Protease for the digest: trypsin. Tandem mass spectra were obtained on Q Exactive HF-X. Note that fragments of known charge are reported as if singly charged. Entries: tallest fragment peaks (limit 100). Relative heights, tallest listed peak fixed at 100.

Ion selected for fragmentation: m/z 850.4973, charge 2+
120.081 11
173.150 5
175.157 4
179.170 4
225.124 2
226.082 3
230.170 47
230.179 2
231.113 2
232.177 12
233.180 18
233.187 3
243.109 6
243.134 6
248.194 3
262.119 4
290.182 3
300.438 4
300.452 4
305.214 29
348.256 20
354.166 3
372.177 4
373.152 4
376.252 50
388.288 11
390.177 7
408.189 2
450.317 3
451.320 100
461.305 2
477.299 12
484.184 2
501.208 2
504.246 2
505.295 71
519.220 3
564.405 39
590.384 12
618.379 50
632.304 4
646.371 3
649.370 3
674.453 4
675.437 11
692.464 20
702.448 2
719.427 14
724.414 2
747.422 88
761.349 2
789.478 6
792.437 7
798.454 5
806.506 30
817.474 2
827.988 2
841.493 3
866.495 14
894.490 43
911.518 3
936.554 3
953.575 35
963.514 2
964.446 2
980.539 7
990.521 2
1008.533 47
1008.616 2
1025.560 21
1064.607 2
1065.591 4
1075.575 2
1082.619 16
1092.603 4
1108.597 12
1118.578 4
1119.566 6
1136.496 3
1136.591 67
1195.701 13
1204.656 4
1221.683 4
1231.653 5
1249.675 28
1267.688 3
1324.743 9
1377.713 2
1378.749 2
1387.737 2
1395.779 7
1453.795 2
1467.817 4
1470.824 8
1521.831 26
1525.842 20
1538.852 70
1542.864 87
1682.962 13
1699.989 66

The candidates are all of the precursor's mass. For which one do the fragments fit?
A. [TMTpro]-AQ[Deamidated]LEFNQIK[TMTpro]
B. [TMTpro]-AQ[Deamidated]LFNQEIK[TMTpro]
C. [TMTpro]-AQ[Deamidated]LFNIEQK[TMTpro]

A. Ion types: b and y; matched: 16 for A, 10 for B and 8 for C.

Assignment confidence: 0.99
Annotated peaks: 451.320: y1, 564.405: y2, 692.464: y3, 806.506: y4, 953.575: y5, 1082.619: y6, 1195.701: y7, 1324.743: y8, 376.252: b1, 505.295: b2, 618.379: b3, 747.422: b4, 894.490: b5, 1008.533: b6, 1136.591: b7, 1249.675: b8, 674.453: y3-18, 675.437: y3-17, 789.478: y4-17, 936.554: y5-17, 1064.607: y6-18, 1065.591: y6-17, 990.521: b6-18, 1118.578: b7-18, 1119.566: b7-17, 348.256: a1, 590.384: a3, 719.427: a4, 866.495: a5, 980.539: a6, 1108.597: a7, 1221.683: a8, 841.493: parent-18^2, 1699.989: parent, 243.109: NQ internal, 243.134: Q[Deamidated]L internal, 262.119: FN internal, 354.166: Q[Deamidated]LE-18 internal, 372.177: Q[Deamidated]LE internal, 390.177: FNQ internal, 504.246: LEFN internal, 519.220: EFNQ internal, 120.081: imm(F), 305.214: whole tag